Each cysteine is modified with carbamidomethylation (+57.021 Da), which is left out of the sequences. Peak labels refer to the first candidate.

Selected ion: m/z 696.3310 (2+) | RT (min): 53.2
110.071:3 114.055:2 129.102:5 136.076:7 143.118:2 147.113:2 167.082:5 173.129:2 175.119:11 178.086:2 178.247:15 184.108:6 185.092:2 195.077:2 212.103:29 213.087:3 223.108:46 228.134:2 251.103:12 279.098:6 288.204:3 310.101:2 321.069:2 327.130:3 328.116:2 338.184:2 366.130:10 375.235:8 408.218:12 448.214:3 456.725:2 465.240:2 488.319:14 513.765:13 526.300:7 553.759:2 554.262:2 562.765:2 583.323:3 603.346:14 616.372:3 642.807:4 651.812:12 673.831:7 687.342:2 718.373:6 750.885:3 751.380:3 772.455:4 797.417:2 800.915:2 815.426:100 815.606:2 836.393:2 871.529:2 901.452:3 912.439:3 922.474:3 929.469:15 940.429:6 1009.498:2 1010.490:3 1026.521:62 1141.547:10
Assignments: 175.119 y1 +R | 288.204 y2 +I | 375.235 y3 +S | 488.319 y4 +I | 603.346 y5 +D | 718.373 y6 +D | 815.426 y7 +P | 408.218 y7^2 | 929.469 y8 +N | 465.240 y8^2 | 1026.521 y9 +P | 513.765 y9^2 | 1141.547 y10 +D | 251.103 b2 +SY | 366.130 b3 +D | 797.417 y7-H2O | 912.439 y8-NH3 | 456.725 y8-NH3^2 | 1009.498 y9-NH3 | 562.765 y10-NH3^2 | 223.108 a2 | 184.108 int PN-CO | 185.092 int DP-CO | 212.103 int PN | 213.087 int DP | 279.098 int YD | 327.130 int DPN | 328.116 int PDD | 136.076 immonium Y
Assignment: SYDPNPDDISIR (prob. 0.40); else SYDPNPDDISLR (prob. 0.40); else SYDPNPDDLSIR (prob. 0.10)
These differ only by I and L, which have the same mass.

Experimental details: Organism: Moorella thermoacetica ATCC 39073. Proteomics of the Moorella thermoacetica-CdS photosynthetic biohybrid system, aiming to clarify electron transport, CO2 fixation and energy production. The sample: strain: ATCC 39073. Enzymatic digestion was performed using trypsin. Setup: Orbitrap Fusion Lumos, HCD.